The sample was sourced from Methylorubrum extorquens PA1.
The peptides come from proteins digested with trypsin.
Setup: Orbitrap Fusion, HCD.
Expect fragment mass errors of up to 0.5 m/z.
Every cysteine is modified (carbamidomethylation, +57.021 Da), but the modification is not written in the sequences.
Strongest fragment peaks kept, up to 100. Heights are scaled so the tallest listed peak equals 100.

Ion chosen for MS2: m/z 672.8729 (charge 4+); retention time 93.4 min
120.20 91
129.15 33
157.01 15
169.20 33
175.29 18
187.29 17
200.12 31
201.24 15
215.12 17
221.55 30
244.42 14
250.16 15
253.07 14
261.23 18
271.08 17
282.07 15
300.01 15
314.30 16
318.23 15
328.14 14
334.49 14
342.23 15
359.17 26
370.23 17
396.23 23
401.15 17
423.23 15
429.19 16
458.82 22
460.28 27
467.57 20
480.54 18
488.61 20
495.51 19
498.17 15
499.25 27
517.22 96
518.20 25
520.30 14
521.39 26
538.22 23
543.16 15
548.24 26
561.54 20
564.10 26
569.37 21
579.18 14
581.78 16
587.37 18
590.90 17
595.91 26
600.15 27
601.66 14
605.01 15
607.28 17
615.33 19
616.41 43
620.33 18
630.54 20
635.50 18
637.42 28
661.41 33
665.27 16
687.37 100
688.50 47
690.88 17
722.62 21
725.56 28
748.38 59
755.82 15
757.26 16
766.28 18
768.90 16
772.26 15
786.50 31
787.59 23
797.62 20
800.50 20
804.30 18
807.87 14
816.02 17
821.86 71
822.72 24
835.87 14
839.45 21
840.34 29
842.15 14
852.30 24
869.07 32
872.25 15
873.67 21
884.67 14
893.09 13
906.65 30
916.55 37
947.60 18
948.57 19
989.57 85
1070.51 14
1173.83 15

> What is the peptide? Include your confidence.
#1 LTFSTDLKPAVAQAQAVFIAVGTPSR - 0.99

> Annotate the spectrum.
175.29 -> y1 | 359.17 -> y3 | 460.28 -> y4 | 517.22 -> y5 | 616.41 -> y6 | 687.37 -> y7 | 800.50 -> y8 | 947.60 -> y9 | 807.87 -> y16²⁺ | 215.12 -> b2 | 665.27 -> b6 | 906.65 -> b8 | 587.37 -> b11²⁺ | 722.62 -> b14²⁺ | 786.50 -> b15²⁺ | 821.86 -> b16²⁺ | 342.23 -> y3-NH3 | 499.25 -> y5-H2O | 120.20 -> imm F | 518.20 -> y5 iso1 | 688.50 -> y7 iso1

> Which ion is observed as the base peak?
mz=687.37; ion=y7; description=the last 7 residues (AVGTPSR), charge 1+

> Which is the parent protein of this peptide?
UDP-glucose 6-dehydrogenase (KEC54_10665, A0AAX3WN79), residues 64 to 89; it is shared, with other genes numbering 1.

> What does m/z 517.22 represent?
It is y5 at m/z 517.22: the last 5 residues (GTPSR), charge 1+.